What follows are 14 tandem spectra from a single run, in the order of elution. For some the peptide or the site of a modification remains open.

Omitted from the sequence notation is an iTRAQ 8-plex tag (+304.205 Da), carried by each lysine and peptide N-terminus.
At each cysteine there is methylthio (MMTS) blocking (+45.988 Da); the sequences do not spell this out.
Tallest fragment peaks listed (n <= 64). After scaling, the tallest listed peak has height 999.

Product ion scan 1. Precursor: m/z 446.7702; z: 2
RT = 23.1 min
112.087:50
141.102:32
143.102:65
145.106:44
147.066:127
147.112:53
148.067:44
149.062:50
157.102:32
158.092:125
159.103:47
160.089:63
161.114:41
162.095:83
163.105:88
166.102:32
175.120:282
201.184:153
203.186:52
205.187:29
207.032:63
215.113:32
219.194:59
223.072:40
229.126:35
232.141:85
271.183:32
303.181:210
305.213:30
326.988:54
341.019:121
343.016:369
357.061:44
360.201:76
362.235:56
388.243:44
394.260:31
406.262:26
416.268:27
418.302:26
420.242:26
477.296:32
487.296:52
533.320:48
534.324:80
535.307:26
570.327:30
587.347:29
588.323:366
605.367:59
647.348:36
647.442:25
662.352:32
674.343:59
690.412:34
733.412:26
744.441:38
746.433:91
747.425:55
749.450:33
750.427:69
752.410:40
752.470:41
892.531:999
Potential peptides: not identified

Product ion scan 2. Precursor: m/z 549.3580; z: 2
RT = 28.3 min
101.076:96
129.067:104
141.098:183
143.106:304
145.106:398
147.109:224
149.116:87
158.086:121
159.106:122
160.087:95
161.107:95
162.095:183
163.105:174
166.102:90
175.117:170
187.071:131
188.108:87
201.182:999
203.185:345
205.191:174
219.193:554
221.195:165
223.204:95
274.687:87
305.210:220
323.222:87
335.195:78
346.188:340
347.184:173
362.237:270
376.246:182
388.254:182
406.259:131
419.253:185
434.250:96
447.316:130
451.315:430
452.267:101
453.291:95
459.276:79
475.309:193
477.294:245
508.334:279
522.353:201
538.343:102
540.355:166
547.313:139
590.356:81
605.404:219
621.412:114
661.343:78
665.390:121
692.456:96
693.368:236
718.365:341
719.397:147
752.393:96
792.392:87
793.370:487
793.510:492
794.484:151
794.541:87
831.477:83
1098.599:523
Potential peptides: none found

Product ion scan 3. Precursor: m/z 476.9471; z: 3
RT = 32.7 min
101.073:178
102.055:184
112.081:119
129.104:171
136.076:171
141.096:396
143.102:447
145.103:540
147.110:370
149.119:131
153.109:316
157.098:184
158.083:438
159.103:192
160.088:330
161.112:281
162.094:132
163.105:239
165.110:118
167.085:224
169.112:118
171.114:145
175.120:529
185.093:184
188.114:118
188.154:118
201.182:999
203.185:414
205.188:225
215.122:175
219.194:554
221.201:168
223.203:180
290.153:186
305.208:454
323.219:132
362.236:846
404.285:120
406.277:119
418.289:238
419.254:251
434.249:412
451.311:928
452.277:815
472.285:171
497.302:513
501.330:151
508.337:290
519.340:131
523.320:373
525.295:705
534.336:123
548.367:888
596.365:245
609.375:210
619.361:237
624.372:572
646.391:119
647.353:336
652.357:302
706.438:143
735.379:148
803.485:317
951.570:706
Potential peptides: no reliable match

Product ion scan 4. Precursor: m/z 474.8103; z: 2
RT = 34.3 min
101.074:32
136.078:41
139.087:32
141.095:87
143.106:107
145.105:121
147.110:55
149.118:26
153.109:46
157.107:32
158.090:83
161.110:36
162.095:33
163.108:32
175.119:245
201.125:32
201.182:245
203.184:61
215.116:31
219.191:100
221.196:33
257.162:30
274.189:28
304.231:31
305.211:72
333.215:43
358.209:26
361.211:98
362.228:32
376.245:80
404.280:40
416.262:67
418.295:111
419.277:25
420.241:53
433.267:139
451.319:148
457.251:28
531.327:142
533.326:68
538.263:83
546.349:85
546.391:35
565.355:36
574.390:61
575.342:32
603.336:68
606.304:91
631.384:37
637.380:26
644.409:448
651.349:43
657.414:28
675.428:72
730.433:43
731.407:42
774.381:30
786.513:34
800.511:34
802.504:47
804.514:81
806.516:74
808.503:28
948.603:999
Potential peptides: unassigned

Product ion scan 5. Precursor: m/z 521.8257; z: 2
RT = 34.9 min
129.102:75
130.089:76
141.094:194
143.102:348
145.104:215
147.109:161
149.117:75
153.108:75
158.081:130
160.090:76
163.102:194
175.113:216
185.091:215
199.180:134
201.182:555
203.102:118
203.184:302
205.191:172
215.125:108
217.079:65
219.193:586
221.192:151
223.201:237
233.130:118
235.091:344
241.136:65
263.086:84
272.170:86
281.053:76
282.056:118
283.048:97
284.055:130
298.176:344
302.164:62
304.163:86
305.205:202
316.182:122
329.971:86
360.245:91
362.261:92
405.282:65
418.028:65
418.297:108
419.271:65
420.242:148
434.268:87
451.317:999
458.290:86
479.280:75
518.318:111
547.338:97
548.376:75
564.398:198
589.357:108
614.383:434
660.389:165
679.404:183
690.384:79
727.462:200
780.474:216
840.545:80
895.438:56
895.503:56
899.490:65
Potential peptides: unknown

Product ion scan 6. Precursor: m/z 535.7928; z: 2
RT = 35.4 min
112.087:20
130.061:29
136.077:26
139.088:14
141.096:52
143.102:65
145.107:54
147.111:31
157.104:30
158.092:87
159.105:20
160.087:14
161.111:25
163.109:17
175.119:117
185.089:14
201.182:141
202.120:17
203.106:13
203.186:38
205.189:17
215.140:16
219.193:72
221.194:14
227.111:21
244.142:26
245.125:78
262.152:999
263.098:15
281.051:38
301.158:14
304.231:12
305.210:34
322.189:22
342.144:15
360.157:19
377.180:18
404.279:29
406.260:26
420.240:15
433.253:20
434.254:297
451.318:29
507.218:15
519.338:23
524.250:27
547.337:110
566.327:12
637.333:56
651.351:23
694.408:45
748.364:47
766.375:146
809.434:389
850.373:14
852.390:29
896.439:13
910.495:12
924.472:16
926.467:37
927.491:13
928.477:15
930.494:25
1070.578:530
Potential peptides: no peptide assigned

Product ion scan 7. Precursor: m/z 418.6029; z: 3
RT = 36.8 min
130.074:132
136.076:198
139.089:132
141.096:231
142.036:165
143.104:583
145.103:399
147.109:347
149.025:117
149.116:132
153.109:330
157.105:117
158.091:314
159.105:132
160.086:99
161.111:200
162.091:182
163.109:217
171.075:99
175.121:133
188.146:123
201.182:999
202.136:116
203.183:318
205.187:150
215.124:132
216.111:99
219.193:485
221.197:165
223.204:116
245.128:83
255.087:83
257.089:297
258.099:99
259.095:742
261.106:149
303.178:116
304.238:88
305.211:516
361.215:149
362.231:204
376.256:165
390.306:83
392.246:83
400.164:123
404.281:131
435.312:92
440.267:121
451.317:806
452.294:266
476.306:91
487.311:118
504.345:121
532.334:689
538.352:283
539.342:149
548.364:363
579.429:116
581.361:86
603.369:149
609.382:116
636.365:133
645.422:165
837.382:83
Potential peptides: unidentified

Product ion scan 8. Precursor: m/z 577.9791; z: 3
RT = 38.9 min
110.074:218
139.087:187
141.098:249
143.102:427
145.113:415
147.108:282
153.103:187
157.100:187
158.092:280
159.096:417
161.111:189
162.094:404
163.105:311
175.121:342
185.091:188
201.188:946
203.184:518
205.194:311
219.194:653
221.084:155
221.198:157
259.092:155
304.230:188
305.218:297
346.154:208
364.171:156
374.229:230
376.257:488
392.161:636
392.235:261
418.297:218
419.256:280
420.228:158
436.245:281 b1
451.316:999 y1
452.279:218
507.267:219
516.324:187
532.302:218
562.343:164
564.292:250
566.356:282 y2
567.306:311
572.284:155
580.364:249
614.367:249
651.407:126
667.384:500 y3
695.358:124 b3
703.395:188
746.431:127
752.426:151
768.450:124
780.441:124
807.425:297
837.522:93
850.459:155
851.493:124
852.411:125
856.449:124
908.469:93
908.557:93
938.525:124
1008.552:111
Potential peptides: {"MMQEQITDK": 0.30, "none of these": 0.70}

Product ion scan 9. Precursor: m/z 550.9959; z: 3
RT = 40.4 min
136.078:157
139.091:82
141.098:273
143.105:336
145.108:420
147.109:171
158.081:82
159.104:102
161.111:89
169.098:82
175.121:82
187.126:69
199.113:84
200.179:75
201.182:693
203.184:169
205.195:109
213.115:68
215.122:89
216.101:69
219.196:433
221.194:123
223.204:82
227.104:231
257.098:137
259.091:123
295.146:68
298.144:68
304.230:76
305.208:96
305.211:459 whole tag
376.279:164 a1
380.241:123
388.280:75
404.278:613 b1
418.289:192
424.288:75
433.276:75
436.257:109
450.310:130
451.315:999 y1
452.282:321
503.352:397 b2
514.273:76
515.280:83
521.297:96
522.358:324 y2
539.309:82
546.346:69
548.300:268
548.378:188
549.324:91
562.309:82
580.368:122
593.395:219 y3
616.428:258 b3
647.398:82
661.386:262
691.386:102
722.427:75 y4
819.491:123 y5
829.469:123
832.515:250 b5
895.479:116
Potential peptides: {"VVLTDPEAAK": 0.90}
From protein: Lysosomal acid glucosylceramidase (GBA1, P04062)

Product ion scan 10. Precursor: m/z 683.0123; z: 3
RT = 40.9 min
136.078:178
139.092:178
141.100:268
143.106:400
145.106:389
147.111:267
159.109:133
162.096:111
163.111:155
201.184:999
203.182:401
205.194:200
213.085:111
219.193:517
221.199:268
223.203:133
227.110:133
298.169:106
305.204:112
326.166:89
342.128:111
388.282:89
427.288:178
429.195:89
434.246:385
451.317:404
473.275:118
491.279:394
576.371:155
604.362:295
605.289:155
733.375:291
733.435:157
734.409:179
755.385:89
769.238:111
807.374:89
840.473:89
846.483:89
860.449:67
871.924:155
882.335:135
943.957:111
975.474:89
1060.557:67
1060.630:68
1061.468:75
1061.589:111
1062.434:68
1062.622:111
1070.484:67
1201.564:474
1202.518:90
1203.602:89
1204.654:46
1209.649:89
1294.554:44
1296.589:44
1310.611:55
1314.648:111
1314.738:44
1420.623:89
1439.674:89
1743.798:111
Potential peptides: no peptide assigned

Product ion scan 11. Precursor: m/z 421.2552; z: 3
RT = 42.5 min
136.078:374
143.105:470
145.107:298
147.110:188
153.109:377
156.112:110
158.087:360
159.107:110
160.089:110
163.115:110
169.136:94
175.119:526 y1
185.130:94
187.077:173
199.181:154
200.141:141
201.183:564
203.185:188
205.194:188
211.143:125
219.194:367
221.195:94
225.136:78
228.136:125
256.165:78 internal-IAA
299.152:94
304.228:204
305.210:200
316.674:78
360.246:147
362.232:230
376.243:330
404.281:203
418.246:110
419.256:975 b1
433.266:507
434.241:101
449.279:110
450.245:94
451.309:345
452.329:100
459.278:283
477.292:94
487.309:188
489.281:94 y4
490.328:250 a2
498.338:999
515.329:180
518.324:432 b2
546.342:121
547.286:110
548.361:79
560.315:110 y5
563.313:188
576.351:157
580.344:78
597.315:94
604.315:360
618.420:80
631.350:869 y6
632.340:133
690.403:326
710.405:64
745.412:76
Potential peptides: {"NVIAALNSR": 0.70, "none of these": 0.30}

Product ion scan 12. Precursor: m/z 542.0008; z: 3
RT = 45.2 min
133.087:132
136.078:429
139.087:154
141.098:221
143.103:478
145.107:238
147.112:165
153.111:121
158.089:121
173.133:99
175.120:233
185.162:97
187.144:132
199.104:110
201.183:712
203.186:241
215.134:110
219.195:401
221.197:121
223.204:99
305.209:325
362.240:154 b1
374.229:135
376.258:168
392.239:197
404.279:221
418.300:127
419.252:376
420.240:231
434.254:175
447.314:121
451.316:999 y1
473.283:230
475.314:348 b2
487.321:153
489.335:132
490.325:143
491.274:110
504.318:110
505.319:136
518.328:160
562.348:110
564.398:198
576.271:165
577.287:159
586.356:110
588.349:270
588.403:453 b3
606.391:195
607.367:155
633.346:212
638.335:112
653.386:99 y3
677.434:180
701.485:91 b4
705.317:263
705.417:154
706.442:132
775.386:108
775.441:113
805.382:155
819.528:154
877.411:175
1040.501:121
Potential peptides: {"GILLQAASDK": 0.65, "none of these": 0.35}

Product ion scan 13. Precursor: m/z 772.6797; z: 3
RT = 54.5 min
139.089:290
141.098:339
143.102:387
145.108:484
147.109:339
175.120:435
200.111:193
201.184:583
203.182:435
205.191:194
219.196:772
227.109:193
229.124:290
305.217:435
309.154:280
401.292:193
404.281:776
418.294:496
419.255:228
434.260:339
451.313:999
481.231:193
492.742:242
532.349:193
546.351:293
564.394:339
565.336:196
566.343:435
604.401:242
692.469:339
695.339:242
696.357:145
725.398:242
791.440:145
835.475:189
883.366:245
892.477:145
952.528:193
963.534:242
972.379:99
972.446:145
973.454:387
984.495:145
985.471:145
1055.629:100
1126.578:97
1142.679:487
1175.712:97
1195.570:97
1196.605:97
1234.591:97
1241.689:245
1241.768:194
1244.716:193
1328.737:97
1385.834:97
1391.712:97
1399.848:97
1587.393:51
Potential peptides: not identified

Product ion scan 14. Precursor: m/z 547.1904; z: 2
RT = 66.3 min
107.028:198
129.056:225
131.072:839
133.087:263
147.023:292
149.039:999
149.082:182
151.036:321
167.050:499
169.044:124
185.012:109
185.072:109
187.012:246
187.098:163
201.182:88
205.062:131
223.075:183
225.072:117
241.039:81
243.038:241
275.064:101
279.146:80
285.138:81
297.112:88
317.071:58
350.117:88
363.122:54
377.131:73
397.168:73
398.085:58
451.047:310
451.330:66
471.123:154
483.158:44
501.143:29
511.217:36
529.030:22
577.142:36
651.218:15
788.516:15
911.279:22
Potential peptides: no reliable match

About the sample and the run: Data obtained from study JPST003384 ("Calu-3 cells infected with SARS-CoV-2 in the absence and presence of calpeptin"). Sampled organism(s): Homo sapiens. The sample: strain: Calu-3; material: cells. The protein sample was treated with trypsin for digestion. Run on TripleTOF 5600.